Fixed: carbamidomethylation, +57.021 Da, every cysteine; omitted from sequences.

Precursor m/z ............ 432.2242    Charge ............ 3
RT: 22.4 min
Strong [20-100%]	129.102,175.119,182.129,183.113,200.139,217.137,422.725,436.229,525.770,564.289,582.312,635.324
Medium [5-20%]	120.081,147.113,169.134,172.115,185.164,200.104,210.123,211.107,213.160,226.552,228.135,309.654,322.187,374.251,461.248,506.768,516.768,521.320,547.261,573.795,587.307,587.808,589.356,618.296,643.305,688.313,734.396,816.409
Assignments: y1 at 175.119, y3 at 374.251, y4 at 521.320, y7^2 at 461.248, y8^2 at 525.770, y9^2 at 582.312, y8-H2O^2 at 516.768, y9-NH3^2 at 573.795, a2 at 217.137, imm. F at 120.081
Ranked matches:
* MLEREDFAKR - 0.99
PTMs: none
Elemental formula: C55H91N17O17S
Precursor error: +0.6 ppm
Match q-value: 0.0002
Species: Fervidobacterium pennivorans
Measured neutral mass: 1293.651 Da
Order not fixed by the main ion series: R4-D6, A8-K9

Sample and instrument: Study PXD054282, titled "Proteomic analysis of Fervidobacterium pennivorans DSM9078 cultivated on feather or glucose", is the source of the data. The sample material stems from Fervidobacterium pennivorans DSM 9078. The sample: strain: DSM 9078; genome: CP003260. Proteolysis: trypsin. Note that the instrument was Orbitrap Exploris 480.